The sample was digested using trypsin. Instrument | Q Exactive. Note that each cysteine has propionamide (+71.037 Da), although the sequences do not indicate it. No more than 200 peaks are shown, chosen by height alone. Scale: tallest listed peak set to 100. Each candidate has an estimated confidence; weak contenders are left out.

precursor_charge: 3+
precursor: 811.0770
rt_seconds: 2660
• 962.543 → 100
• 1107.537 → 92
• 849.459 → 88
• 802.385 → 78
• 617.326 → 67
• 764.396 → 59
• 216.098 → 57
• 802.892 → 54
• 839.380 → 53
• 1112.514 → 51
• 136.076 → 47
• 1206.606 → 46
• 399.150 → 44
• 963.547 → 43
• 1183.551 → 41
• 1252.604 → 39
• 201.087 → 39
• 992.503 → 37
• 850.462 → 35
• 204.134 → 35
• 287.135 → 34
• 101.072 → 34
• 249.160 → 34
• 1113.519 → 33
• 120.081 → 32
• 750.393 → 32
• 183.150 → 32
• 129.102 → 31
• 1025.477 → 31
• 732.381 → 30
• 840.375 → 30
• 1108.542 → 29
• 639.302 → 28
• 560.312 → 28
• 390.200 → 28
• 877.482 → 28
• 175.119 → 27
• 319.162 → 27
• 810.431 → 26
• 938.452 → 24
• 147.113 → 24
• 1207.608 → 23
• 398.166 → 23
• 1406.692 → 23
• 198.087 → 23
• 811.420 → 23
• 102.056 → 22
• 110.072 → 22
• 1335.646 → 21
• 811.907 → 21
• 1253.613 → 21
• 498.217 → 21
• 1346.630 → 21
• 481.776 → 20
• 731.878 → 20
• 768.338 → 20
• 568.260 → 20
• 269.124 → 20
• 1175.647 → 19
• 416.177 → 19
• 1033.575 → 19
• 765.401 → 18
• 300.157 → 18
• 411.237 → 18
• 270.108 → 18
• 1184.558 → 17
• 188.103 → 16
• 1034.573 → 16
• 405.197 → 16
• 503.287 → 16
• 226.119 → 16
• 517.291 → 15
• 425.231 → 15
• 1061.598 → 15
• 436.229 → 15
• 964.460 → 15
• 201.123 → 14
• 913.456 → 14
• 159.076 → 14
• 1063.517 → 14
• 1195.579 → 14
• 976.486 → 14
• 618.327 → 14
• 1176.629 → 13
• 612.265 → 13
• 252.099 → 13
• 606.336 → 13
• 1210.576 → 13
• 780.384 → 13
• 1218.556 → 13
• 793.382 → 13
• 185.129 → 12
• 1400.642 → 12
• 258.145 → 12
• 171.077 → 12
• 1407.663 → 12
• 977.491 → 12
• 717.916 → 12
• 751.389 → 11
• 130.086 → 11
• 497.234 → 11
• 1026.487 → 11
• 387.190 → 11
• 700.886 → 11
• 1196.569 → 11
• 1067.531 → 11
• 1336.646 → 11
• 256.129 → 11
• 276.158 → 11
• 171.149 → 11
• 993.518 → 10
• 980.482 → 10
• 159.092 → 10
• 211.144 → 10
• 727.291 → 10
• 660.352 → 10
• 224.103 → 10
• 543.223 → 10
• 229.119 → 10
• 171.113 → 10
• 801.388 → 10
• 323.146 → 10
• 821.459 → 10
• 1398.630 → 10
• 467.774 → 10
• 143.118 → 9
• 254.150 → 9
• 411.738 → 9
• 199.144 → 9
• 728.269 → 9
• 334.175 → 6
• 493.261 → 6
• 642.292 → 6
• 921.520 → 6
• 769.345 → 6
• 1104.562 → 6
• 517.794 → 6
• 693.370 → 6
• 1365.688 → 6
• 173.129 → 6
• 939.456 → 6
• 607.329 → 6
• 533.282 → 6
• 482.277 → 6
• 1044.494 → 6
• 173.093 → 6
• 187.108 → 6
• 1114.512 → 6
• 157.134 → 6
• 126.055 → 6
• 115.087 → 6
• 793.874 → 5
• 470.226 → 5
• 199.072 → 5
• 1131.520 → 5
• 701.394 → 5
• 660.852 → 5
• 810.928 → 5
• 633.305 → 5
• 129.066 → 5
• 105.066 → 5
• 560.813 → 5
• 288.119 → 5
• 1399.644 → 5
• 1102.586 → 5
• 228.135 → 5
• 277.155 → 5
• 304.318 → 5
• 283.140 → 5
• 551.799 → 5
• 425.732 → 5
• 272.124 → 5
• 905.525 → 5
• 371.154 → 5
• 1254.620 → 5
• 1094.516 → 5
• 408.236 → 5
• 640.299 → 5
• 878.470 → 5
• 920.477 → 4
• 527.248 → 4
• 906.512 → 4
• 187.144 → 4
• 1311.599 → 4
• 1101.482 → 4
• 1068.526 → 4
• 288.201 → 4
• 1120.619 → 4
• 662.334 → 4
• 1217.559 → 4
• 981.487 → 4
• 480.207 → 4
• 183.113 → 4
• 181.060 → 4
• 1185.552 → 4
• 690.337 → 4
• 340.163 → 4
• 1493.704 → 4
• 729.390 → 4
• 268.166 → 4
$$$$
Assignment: AGGHLGLSGVLASQASSVAEAYEEK - confident
PTMs: none
Theoretical neutral mass: 2430.2027 Da
Precursor error: +2.7 ppm
Explained intensity: 37%
Bonds covered: 22 of 24
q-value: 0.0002
Neutral mass: 2430.209 Da
Order not fixed by the main ion series: A1-G2, G3-H4
Marked peaks: 101.07 -> a2, 102.06 -> Imm-E, 110.07 -> Imm-H, 129.07 -> b2, 129.10 -> y1-H2O, 130.09 -> y1-NH3, 136.08 -> Imm-Y, 147.11 -> y1, 258.15 -> y2-H2O, 269.12 -> int ASQ-H2O, 272.12 -> int AEA, 276.16 -> y2, 287.14 -> int ASQ, 300.16 -> int VAE, 323.15 -> b4, 387.19 -> y3-H2O, 405.20 -> y3, 408.24 -> a5, 425.23 -> b10^2, 425.73 -> b10^2+i, 436.23 -> b5, 481.78 -> b11^2, 482.28 -> b11^2+i, 493.26 -> b6, 517.29 -> b12^2, 517.79 -> b12^2+i, 551.80 -> b13-H2O^2, 568.26 -> y4, 606.34 -> b7, 639.30 -> y5, 640.30 -> y5+i, 660.35 -> b15^2, 660.85 -> b15^2+i, 693.37 -> b8, 732.38 -> b9-H2O, 750.39 -> b9, 768.34 -> y6, 769.35 -> y6+i, 821.46 -> a10, 839.38 -> y7, 849.46 -> b10, 850.46 -> b10+i, 913.46 -> y18^2, 938.45 -> y8, 939.46 -> y8+i, 962.54 -> b11, 963.55 -> b11+i, 1025.48 -> y9, 1026.49 -> y9+i, 1033.58 -> b12, 1034.57 -> b12+i, 1094.52 -> y10-H2O, 1102.59 -> b13-H2O, 1112.51 -> y10, 1113.52 -> y10+i, 1120.62 -> b13, 1183.55 -> y11, 1184.56 -> y11+i, 1185.55 -> y11+2i, 1311.60 -> y12, 1398.63 -> y13, 1399.64 -> y13+i
Likely interfering peptide: YIGASSMYAWQFAK, charge 2, m/z 811.89; its peaks: 277.16 -> b2, 334.18 -> b3, 1044.49 -> y8, 1218.56 -> y10, 1346.63 -> y12